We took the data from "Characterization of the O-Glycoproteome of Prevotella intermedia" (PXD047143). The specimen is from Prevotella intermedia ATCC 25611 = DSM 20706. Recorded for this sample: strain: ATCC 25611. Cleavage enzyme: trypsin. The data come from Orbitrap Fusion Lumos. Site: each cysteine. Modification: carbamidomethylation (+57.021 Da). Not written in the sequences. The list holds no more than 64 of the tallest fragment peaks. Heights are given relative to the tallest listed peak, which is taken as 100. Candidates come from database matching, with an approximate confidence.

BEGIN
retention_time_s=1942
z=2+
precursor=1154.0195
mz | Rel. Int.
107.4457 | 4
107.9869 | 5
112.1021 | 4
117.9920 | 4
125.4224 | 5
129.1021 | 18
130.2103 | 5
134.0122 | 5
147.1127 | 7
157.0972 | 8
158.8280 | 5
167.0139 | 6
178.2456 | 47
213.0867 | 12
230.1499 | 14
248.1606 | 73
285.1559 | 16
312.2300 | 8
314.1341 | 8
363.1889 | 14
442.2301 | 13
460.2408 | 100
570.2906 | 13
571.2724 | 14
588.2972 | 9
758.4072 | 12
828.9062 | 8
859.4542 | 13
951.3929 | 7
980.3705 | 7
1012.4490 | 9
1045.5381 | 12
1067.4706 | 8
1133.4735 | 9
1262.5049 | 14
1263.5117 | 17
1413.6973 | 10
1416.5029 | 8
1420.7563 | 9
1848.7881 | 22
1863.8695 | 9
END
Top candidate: GVQCTGEYTHEWTGLQPDTK, secure
Modifications: only the fixed ones
Formula: C99H147N27O35S
Monoisotopic mass: 2306.0274 Da
Explained intensity: 68%
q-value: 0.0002
Observed mass: 2306.024 Da
Fragment matches:
mz,ion
129.1021,a2
147.1127,y1
157.0972,b2
213.0867,PD internal
230.1499,y2-H2O
248.1606,y2
285.1559,b3
314.1341,PDT internal
363.1889,y3
442.2301,y4-H2O
460.2408,y4
570.2906,y5-H2O
571.2724,y5-NH3
588.2972,y5
758.4072,y7
859.4542,y8
1045.5381,y9
1067.4706,y18-NH3++
1133.4735,b10
1262.5049,b11
1263.5117,b11 isotope